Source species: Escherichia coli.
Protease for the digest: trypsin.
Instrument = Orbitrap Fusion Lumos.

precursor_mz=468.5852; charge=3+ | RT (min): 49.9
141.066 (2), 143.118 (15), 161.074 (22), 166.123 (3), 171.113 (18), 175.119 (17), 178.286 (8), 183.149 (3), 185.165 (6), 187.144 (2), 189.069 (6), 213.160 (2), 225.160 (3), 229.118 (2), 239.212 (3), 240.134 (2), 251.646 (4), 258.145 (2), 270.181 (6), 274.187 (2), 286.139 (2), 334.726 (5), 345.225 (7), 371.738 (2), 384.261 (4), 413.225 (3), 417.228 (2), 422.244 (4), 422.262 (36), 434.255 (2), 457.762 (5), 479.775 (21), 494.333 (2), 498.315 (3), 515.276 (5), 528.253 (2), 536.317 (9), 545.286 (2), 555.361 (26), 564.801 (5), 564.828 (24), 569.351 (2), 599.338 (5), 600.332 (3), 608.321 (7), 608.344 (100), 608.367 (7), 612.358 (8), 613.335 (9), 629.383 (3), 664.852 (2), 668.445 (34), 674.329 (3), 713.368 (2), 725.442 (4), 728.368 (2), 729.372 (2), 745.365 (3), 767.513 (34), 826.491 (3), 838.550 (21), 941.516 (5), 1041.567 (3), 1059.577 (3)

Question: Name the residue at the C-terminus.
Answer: R = arginine.

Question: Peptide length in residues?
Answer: A total of 13 residues.

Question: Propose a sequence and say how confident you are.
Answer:
1. GMSGLDTLNALRR: very strong

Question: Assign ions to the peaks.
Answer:
y(1) 175.119
y(5) 629.383
y(6)^2+ 371.738
y(7)^2+ 422.262
y(8)^2+ 479.775
y(9)^2+ 536.317
y(10)^2+ 564.828
y(11)^2+ 608.344
b(2) 189.069
y(4)-NH3 498.315
y(5)-NH3 612.358
y(6)-NH3 725.442
y(7)-NH3 826.491
y(8)-NH3 941.516
y(11)-H2O^2+ 599.338
a(2) 161.074
internal GL-CO 143.118
internal GL 171.113
internal LD 229.118
internal SGL-H2O 240.134
internal SGL 258.145
internal GLD 286.139

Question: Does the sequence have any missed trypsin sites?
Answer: Yes: after R12 (1 in all).

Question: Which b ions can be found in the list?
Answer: b2.

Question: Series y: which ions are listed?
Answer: y1, y5, y6, y7, y8, y9, y10 and y11.

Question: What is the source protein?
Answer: Nitrate/nitrite response regulator protein NarP (narP, P31802), residues 64 to 76.